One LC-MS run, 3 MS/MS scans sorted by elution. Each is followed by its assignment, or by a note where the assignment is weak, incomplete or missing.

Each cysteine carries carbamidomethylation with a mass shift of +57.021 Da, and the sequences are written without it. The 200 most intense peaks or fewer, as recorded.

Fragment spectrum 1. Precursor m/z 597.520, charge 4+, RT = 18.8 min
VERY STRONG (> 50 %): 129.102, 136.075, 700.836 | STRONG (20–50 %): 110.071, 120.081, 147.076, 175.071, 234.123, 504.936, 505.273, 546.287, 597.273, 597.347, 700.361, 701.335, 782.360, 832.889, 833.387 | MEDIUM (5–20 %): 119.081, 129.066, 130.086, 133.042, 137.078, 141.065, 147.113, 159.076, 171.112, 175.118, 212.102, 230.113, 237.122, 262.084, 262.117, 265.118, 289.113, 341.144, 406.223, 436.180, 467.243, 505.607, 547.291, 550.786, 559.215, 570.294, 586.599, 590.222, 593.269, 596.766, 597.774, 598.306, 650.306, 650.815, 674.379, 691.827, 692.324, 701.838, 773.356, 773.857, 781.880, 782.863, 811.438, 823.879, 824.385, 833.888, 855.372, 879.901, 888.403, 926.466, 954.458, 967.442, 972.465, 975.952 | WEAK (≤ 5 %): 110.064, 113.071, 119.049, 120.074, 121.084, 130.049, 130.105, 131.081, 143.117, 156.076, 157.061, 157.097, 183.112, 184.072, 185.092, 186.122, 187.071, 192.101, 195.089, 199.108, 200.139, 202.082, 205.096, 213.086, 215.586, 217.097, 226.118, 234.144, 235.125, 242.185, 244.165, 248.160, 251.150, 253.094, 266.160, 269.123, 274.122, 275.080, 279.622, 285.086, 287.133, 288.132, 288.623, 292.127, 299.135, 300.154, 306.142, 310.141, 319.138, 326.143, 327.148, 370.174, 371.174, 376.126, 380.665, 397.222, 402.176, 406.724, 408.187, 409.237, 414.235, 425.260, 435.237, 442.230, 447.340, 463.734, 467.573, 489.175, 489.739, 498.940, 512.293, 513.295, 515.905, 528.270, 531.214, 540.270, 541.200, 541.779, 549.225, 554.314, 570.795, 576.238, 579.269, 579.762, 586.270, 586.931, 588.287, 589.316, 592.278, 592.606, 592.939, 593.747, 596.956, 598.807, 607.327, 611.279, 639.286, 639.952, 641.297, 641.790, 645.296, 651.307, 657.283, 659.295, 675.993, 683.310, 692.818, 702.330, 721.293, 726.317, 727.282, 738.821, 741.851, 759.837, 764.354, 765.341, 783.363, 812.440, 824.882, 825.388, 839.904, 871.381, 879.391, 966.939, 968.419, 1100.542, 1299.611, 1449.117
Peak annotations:
- y_1+, 147.113
- y_2+, 248.160
- y_5+, 546.287
- y_6+, 674.379
- y_7+, 811.438
- y_7++, 406.223
- y_8+, 926.466
- y_8++, 463.734
- y_10++, 570.294
- y_11+, 1299.611
- y_11++, 650.306
- y_12++, 700.836
- y_13++, 782.360
- y_14++, 832.889
- b_2+, 175.071
- b_3+, 289.113
- b_4+, 436.180
- y_1-H2O+, 129.102
- y_1-NH3+, 130.086
- y_5-H2O+, 528.270
- y_7-H2O++, 397.222
- y_11-H2O++, 641.297
- y_11-NH3++, 641.790
- y_12-H2O++, 691.827
- y_12-NH3++, 692.324
- y_13-H2O++, 773.356
- y_14-H2O++, 823.879
- y_15-H2O++, 888.403
- y_17-H2O++, 967.442
- b_2-H2O+, 157.061
- b_6-H2O+, 576.238
- a_2+, 147.076
- a_4+, 408.187
- p-NH3++++, 593.269
- int GT-CO, 131.081
- int GT-H2O, 141.065
- int PS-CO, 157.097
- int GT, 159.076
- int SN-H2O, 184.072
- int PS, 185.092
- int SN, 202.082
- int FG, 205.096
- int NF-CO, 234.123
- int TY-CO, 237.122
- int DH, 253.094
- int TC, 262.084
- int NF, 262.117
- int TY, 265.118
- int HK, 266.160
- int CN, 275.080
- int FGT-H2O, 288.132
- int PSN, 299.135
- int FGT, 306.142
- int NFG, 319.138
- int TCN, 376.126
- int CNVD, 489.175
- immonium H, 110.071
- immonium F, 120.081
- immonium C(cam), 133.042
- immonium Y, 136.075
- immonium F 13C, 121.084
- y_1-H2O+ 13C, 130.105
- immonium Y 13C, 137.078
- int NF-CO 13C, 235.125
- y_7++ 13C, 406.724
- y_5+ 13C, 547.291
- y_10++ 13C, 570.795
- y_12++ 13C, 701.335
- y_12++ 13C2, 701.838
- y_13-H2O++ 13C, 773.857
- y_13++ 13C, 782.863
- y_13++ 13C2, 783.363
- y_7+ 13C, 812.440
- y_14-H2O++ 13C, 824.385
- y_14-H2O++ 13C2, 824.882
- y_14-H2O++ 13C3, 825.388
- y_14++ 13C, 833.387
- y_14++ 13C2, 833.888
Best hit: SSNFGTQ[Deamidated]TYTCNVDHKPSNTK (uncertain); alternatively SSNFGTQTYTCNVDHKPSNTK via the M+1 peak (uncertain)
A deamidated peptide is hard to tell from a heavier isotope of the unmodified one.

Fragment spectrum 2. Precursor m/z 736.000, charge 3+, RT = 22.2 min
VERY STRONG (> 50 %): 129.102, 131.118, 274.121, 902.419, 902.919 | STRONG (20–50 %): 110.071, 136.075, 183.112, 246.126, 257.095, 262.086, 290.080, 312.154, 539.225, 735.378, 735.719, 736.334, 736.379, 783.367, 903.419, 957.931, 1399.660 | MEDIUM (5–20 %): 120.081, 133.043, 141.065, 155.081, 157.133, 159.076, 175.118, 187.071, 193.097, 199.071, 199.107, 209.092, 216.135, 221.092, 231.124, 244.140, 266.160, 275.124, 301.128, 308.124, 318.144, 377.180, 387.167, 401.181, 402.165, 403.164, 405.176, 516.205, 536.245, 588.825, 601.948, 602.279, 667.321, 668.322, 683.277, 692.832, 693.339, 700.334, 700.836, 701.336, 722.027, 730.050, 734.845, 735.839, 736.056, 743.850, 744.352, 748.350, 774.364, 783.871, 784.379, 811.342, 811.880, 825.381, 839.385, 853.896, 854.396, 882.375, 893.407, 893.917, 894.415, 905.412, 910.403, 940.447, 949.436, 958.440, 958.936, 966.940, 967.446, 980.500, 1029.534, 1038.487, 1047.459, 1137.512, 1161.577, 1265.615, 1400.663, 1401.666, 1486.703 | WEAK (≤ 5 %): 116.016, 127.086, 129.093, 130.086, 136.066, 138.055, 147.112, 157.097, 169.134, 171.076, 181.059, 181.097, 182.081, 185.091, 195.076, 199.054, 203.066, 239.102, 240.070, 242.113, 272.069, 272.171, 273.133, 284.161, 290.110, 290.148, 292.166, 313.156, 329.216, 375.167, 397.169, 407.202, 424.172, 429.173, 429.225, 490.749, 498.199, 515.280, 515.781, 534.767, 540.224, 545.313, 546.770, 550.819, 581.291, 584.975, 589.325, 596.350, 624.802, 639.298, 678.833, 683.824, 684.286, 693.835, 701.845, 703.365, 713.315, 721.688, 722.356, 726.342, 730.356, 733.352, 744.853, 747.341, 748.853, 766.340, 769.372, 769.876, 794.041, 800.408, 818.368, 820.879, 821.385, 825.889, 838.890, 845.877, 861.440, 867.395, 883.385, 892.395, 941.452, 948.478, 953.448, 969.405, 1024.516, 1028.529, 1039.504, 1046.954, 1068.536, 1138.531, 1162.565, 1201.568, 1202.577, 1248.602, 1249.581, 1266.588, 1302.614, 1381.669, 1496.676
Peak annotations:
- y_1+, 182.081
- y_2+, 239.102
- y_3+, 402.165
- y_4+, 539.225
- y_5+, 667.321
- y_7+, 910.403
- y_9+, 1201.568
- y_10+, 1302.614
- y_11+, 1399.660
- y_11++, 700.334
- y_12+, 1486.703
- y_12++, 743.850
- y_13++, 825.381
- y_14++, 853.896
- y_15++, 902.419
- y_15+++, 601.948
- y_16++, 966.940
- y_17++, 1046.954
- b_2+, 274.121
- b_3+, 403.164
- y_2-H2O+, 221.092
- y_7-H2O+, 892.395
- y_15-H2O++, 893.407
- y_16-H2O++, 957.931
- a_2+, 246.126
- a_3+, 375.167
- int GYS, 308.124
- int PGY, 318.144
- int PGYS, 405.176
- int KHY, 429.225
- int PTYKQD, 733.352
- immonium H, 110.071
- immonium C(cam), 133.043
- immonium Y, 136.075
- b_2+ 13C, 275.124
- y_4+ 13C, 540.224
- y_15+++ 13C, 602.279
- y_5+ 13C, 668.322
- y_11++ 13C, 700.836
- y_11++ 13C2, 701.336
- y_12++ 13C, 744.352
- y_12++ 13C2, 744.853
- y_13++ 13C, 825.889
- y_14++ 13C, 854.396
- y_15-H2O++ 13C, 893.917
- y_15-H2O++ 13C2, 894.415
- y_15++ 13C, 902.919
- y_15++ 13C2, 903.419
- y_16-H2O++ 13C, 958.440
- y_16-H2O++ 13C2, 958.936
- y_16++ 13C, 967.446
- y_17++ 13C, 1047.459
- y_9+ 13C, 1202.577
- y_11+ 13C, 1400.663
- y_11+ 13C2, 1401.666
Best hit: ICEPGYSPTYKQDKHYGY (secure)
Calculated mass: 2204.9837 Da

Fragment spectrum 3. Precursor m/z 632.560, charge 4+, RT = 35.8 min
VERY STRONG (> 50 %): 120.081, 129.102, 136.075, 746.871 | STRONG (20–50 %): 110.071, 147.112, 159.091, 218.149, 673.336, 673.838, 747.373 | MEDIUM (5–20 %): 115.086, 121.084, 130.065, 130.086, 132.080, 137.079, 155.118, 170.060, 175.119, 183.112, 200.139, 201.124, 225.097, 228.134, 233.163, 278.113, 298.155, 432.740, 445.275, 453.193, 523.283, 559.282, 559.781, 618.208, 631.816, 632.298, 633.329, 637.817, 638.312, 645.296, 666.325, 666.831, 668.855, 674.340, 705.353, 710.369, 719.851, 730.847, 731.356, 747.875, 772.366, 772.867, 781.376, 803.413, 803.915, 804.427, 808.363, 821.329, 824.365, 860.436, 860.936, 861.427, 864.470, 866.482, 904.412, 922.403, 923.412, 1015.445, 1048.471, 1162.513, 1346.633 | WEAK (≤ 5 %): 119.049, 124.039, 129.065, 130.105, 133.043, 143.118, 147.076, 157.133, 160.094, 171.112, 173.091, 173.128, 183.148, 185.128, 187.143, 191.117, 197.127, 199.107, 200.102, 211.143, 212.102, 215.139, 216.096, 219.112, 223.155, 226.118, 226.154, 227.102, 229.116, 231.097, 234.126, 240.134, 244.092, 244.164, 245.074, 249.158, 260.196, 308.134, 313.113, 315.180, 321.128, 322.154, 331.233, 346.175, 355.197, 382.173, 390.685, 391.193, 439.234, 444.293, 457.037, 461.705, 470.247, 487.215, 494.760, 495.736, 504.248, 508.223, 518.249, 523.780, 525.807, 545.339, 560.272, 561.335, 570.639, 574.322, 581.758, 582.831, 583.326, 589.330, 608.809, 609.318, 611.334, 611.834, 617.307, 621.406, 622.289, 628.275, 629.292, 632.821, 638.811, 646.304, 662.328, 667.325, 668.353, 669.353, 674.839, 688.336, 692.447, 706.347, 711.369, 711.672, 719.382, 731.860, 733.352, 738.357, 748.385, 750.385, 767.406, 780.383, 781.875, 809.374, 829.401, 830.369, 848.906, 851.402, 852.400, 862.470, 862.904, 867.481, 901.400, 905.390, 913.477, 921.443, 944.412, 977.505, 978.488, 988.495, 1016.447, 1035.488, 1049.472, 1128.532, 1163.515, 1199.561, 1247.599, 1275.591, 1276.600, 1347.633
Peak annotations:
- y_1+, 147.112
- y_2+, 218.149
- y_3+, 331.233
- y_4+, 445.275
- y_5+, 574.322
- y_9++, 523.283
- y_11++, 637.817
- y_12++, 673.336
- y_13++, 746.871
- y_14++, 803.413
- y_15++, 860.436
- y_20+++, 738.357
- b_2+, 315.180
- b_6+, 645.296
- b_7+, 808.363
- b_8+, 922.403
- b_8++, 461.705
- b_9+, 1035.488
- b_9++, 518.249
- y_1-H2O+, 129.102
- y_1-NH3+, 130.086
- y_2-H2O+, 200.139
- y_2-NH3+, 201.124
- b_2-NH3+, 298.155
- b_6-NH3+, 628.275
- b_8-NH3++, 453.193
- int GA, 129.065
- int LA-CO, 157.133
- int LA, 185.128
- int FA-CO, 191.117
- int EN-CO, 216.096
- int FA, 219.112
- int NI, 228.134
- int VE, 229.116
- int EN, 244.092
- int YN, 278.113
- int YNI, 391.193
- immonium F, 120.081
- immonium Y, 136.075
- immonium W, 159.091
- immonium F 13C, 121.084
- y_1-H2O+ 13C, 130.105
- immonium Y 13C, 137.079
- immonium W 13C, 160.094
- y_9++ 13C, 523.780
- b_6+ 13C, 646.304
- y_12++ 13C, 673.838
- y_12++ 13C2, 674.340
- y_12++ 13C3, 674.839
- y_13++ 13C, 747.373
- y_13++ 13C2, 747.875
- y_14++ 13C, 803.915
- y_15++ 13C, 860.936
- b_8+ 13C, 923.412
Best hit: WKSN[Deamidated]GAYNIFANDRESVENLAK (secure)
Calculated mass: 2526.2139 Da

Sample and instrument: The biological source of the sample is Homo sapiens. The study characterises the normal human urinary proteome and endogenous peptidome as a reference for biomarker discovery. Urine from six healthy individuals was separated by ultrafiltration into a protein fraction and an endogenous peptide fraction, which were each fractionated and analysed by LC-MS/MS in duplicate injections. Urine ultrafiltration separating proteins (retentate, digested) from endogenous peptides (filtrate); each fractionated into pooled fractions (3-5, 6, 7-9); LC-MS/MS on Q Exactive, duplicate injections. The fragmentation method was HCD.